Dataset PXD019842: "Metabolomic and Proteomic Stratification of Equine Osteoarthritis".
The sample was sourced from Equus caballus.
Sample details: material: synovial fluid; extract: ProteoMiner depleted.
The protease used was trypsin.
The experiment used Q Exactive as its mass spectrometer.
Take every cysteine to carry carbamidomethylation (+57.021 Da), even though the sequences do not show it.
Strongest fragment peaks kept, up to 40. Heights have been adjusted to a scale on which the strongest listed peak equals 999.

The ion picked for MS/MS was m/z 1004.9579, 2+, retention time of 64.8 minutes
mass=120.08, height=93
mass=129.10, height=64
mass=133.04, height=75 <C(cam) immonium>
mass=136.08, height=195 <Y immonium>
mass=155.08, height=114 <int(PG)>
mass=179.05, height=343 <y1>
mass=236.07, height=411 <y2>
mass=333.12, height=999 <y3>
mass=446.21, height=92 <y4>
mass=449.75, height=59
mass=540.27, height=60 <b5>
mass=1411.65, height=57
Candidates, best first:
1. APELEPSGCYSVSSVLPGC (very likely)
Mods: only the fixed ones | Matched intensity: 89%